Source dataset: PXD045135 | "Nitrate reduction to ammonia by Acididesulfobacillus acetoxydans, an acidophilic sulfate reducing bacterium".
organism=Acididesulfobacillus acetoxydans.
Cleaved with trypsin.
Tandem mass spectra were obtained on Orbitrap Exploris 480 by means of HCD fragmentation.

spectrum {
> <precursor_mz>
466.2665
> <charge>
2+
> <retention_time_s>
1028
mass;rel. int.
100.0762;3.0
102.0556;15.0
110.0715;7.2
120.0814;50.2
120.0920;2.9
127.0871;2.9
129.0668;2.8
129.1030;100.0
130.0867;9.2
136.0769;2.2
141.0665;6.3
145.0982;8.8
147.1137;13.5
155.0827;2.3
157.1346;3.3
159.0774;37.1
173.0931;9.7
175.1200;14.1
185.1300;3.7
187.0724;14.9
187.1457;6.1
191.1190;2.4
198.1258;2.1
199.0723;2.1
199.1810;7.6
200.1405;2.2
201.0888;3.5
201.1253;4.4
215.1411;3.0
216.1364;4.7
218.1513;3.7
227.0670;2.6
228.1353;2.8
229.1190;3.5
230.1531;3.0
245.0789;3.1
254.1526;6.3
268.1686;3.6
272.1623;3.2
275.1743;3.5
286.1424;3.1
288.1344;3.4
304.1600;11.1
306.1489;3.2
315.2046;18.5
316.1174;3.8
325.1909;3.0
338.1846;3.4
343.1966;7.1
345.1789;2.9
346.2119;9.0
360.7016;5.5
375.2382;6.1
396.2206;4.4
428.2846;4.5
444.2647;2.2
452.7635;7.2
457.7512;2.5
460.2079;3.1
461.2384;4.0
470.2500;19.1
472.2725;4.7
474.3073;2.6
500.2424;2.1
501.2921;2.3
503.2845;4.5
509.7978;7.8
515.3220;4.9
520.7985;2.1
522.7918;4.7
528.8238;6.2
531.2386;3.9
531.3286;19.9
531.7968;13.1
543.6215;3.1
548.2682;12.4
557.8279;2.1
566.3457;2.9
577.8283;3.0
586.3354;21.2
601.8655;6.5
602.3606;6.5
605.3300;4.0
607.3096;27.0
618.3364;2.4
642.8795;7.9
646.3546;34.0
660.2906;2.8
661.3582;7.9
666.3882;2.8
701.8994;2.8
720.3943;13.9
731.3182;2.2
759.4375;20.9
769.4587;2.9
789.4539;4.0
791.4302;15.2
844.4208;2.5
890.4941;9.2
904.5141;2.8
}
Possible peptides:
- ATLDGVISR [0.99]
Mods: none
Formula: C39H70N12O14
Monoisotopic mass: 930.5134 Da
Precursor mass error: +5.4 ppm
Intensity explained: 15%
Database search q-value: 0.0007
Source protein: threonine ammonia-lyase (DEACI_0163, A0A8S0XUL3)
Position in protein: 13-21
Taxon: Acididesulfobacillus acetoxydans
Precursor neutral mass: 930.518 Da
Order not fixed by the main ion series: A1-T2, I7-S8
Ion assignments: y1+ +R 175.1200; y3+ +IS 375.2382; y4+ +V 474.3073; y5+ +G 531.3286; y6+ +D 646.3546; y7+ +L 759.4375; b2+ +AT 173.0931; b2-H2O+ 155.0827; b3-H2O+ 268.1686; a2+ 145.0982; precursor-NH3++ 457.7512
Probably mixed in: DAFGTLAIHGTHR, charge 3, m/z 465.91; its peaks: b2+ 187.0724; y4+ 470.2500; y5+ 607.3096; y6+ 720.3943; y7+ 791.4302; y8+ 904.5141